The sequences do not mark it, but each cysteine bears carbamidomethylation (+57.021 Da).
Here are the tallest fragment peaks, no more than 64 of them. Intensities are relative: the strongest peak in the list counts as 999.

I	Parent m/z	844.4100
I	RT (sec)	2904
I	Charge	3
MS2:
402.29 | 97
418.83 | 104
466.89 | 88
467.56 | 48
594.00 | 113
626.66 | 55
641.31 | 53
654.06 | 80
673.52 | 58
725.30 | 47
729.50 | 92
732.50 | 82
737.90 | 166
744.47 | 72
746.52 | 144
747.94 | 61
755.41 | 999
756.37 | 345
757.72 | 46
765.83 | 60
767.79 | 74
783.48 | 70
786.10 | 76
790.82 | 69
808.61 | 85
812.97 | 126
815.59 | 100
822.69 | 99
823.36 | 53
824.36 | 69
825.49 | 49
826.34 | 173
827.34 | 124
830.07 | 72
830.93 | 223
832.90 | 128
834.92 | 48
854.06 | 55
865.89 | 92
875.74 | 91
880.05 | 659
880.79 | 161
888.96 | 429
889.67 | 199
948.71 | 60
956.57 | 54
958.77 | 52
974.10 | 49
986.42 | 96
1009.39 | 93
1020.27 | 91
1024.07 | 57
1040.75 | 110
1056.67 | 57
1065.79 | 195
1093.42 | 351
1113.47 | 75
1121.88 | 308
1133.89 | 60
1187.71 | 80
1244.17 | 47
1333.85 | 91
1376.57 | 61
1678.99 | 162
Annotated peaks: 402.29: y3, 755.41: y7, 1040.75: y10, 673.52: y13(2+), 594.00: b11(2+), 1333.85: b12, 746.52: b14(2+), 888.96: b17(2+), 1065.79: b21(2+), 1121.88: b22(2+), 641.31: y6-17, 765.83: b15-18(2+), 880.05: b17-18(2+), 1056.67: b21-18(2+), 756.37: y7 M+1
Potential peptides:
1. AHESLAEGYLDFGTGEVPNAAINR	0.90
Mass error: -0.3 ppm | Cleavages seen: 6 of 23 | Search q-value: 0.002 | Observed mass: 2530.208 Da

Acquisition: Organism(s): Verticillium longisporum. Sample details: strain: Vl43; material: culture supernatant (exoproteome); medium: simulated xylem medium; time: 4 days in test medium after 4 days pre-culture. Protease: trypsin. Spectra were recorded on LTQ Orbitrap Velos using CID fragmentation. Low-resolution MS/MS; allow 0.5 m/z on fragment masses.